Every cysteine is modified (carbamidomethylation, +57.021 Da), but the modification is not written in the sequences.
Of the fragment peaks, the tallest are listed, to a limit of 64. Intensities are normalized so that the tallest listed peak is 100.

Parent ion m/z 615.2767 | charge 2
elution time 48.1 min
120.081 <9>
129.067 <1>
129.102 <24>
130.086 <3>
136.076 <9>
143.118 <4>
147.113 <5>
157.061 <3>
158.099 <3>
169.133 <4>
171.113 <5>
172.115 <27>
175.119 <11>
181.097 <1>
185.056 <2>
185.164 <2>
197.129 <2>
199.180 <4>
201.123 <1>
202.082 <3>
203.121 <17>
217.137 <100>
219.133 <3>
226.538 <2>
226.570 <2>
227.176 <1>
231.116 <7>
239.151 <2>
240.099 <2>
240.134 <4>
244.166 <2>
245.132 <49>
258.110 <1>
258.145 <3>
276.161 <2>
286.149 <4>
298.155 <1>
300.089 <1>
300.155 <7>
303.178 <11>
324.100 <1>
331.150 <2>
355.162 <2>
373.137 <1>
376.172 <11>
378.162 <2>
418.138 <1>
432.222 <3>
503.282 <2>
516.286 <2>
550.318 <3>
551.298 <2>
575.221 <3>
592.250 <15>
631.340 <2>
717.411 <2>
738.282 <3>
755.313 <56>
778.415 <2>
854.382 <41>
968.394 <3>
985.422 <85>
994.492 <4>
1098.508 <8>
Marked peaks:
mz,ion
175.119,y1
303.178,y2
432.222,y3
592.250,y4
755.313,y5
378.162,y5^2
854.382,y6
985.422,y7
1098.508,y8
245.132,b2
376.172,b3
286.149,y2-17
575.221,y4-17
738.282,y5-17
968.394,y7-17
217.137,a2
203.121,internal-MV-28
231.116,internal-MV
240.099,internal-EQ-18
258.110,internal-EQ
324.100,internal-YC
418.138,internal-CEQ
136.076,immonium Y
Hits: {"MIMVYCEQR": "high"}
Modified residues: only the fixed ones | Chemical formula: C51H84N14O15S3 | Calculated monoisotopic mass: 1228.5403 Da | Error: -1.2 ppm | Bonds covered: 8 of 8 | Protein's organism: Fervidobacterium pennivorans | Observed mass: 1228.539 Da

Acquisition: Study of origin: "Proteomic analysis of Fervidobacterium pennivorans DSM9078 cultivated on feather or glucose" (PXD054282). Source organism: Fervidobacterium pennivorans DSM 9078. Recorded for this sample: strain: DSM 9078; genome: CP003260. Cleaved with trypsin. MS used: Orbitrap Exploris 480.